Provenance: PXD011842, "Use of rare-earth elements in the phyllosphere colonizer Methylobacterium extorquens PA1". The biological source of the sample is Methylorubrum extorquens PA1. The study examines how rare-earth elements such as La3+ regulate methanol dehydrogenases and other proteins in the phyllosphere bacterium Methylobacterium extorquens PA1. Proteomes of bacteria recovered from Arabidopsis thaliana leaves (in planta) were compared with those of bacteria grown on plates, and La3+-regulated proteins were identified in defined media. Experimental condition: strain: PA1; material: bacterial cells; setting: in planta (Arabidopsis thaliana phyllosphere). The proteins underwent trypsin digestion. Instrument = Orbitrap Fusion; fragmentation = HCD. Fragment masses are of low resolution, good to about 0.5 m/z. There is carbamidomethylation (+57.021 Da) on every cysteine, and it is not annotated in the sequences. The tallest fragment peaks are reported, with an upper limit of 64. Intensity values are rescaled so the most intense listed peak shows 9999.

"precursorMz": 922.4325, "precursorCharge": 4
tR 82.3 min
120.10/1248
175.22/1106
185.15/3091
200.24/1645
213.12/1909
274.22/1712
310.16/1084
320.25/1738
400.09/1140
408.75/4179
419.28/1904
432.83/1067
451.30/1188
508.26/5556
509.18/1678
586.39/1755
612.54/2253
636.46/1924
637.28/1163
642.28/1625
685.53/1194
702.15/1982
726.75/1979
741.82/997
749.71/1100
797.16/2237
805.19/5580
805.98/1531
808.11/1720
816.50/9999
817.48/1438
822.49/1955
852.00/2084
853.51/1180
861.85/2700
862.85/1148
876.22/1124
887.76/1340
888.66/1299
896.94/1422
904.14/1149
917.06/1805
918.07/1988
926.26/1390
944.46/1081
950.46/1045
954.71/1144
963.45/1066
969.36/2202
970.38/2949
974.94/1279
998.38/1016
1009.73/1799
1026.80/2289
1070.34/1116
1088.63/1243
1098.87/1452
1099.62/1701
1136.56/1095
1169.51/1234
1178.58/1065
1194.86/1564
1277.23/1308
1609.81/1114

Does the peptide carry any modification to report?
Negative.

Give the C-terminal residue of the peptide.
R = arginine.

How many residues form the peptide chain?
It has 36 residues.

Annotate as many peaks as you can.
Imm-F 120.10
y1 175.22
a2 185.15
b2 213.12
y2 274.22
b3-H2O 310.16
y4 508.26
y4 iso1 509.18
y11^2 642.28
y14^2 805.19
y7 822.49
p-H2O^4 918.07
b9 963.45
y8 969.36
y18^2 998.38
y19^2 1026.80
y20^2 1070.34
b23^2 1088.63
y21^2 1098.87
y10 1169.51

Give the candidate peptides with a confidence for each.
VIDGFMAQTGDPTGTGSGGSELPDLNAEFNAEPHVR
ID confidence: almost certain, 99%
Alternative assignments: -

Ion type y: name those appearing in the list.
y1, y2, y4, y7, y8, y10, y11, y14, y18, y19, y20 and y21.

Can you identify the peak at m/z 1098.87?
That peak, m/z 1098.87, is y21^2: the last 21 residues (GSGGSELPDLNAEFNAEPHVR), charge 2+.

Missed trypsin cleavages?
No missed cleavages.

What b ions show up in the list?
b2, b9 and b23.